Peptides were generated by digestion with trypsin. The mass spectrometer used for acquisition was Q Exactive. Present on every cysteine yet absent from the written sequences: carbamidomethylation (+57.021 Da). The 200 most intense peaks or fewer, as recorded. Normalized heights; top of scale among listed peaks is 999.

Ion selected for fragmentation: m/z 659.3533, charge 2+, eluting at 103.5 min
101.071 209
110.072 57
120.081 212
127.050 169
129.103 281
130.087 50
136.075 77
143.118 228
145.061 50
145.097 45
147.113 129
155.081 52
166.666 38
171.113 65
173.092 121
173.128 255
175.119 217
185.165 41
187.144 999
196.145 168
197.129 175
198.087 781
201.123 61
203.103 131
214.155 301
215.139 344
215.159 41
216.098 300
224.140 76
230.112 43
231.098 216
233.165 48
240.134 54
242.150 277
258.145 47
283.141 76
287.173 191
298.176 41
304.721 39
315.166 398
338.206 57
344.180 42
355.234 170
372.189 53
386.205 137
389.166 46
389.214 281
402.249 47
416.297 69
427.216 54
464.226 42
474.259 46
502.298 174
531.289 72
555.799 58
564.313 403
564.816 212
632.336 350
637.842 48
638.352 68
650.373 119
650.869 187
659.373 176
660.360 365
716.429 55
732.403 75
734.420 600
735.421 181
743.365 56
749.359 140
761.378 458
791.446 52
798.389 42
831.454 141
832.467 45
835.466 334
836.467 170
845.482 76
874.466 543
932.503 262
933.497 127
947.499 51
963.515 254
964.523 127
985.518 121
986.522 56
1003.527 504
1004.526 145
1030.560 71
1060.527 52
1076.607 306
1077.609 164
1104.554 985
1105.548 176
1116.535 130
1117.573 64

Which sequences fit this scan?
- (carb)-TAVATDTILNQK 90%

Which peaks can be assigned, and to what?
y1: 147.113
y3: 389.214
y4: 502.298
y6: 716.429
y7: 831.454
y8: 932.503
b1: 145.061
b2: 216.098
b3: 315.166
b4: 386.205
y1-H2O: 129.103
y1-NH3: 130.087
y2-NH3: 258.145
y3-NH3: 372.189
b2-H2O: 198.087
a3: 287.173
int AVA: 242.150
int ATDT: 389.166
imm. Q: 101.071

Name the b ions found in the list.
b1, b2, b3 and b4.

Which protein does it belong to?
ATP synthase subunit alpha, chloroplastic (atpA, Q6L3A1, Saccharum hybrid), residues 177 to 188.

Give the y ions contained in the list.
y1, y3, y4, y6, y7 and y8.